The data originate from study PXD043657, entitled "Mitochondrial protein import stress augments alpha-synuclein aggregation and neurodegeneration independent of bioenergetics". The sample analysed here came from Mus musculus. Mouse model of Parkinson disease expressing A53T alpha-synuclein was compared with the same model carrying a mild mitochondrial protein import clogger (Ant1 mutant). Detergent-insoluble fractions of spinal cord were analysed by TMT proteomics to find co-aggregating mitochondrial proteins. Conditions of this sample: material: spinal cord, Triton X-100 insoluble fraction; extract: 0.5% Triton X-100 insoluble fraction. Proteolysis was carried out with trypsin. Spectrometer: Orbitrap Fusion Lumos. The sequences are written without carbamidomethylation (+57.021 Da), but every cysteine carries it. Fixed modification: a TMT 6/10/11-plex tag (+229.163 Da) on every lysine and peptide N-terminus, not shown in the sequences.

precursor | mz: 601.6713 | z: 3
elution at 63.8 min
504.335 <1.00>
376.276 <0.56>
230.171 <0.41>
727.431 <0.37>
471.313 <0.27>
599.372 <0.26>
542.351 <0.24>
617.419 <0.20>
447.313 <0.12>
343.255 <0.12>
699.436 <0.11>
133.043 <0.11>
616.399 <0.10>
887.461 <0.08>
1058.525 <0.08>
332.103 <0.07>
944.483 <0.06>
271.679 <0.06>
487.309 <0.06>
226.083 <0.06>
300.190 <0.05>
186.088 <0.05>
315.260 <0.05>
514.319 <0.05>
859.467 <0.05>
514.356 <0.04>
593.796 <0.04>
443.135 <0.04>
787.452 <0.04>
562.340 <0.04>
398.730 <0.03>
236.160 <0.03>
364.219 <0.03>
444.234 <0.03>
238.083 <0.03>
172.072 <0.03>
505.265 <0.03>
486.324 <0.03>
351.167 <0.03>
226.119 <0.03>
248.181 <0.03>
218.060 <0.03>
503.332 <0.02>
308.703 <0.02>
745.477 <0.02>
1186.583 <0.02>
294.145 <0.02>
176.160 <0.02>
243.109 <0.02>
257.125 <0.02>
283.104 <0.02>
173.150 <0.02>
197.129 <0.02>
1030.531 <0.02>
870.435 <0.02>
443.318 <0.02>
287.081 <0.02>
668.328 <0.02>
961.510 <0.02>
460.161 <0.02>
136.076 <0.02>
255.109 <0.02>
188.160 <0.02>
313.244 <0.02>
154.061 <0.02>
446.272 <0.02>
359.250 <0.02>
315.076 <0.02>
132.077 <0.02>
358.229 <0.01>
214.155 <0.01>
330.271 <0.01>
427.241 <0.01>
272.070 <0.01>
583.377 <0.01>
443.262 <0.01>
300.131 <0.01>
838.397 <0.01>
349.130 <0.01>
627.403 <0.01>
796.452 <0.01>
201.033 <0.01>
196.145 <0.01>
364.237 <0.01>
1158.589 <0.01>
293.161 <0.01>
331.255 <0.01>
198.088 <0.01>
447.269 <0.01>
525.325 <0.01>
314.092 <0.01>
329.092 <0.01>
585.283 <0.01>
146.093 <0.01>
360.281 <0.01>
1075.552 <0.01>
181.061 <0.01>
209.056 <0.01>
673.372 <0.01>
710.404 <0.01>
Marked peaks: 133.043 Imm-C(cam); 172.072 GN internal; 186.088 GQ internal; 218.060 CG internal; 230.171 whole tag; 243.109 NQ internal; 257.125 QAG internal; 300.131 GNQ internal; 315.260 a1; 332.103 CGN internal; 343.255 b1; 359.250 y1-NH3; 376.276 y1; 443.318 a2; 447.313 y2; 460.161 QCGN internal; 471.313 b2; 486.324 y3-H2O; 487.309 y3-NH3; 504.335 y3; 514.356 a3; 525.325 b3-NH3; 542.351 b3; 599.372 b4; 617.419 y4; 699.436 a5; 710.404 b5-NH3; 727.431 b5; 745.477 y5; 859.467 a6; 870.435 b6-NH3; 887.461 b6; 944.483 b7; 1030.531 a8; 1058.525 b8; 1158.589 a9; 1186.583 b9
Possible sequences:
- IQAGQCGNQIGAK [50%]
- LQAGQCGNQIGAK [50%]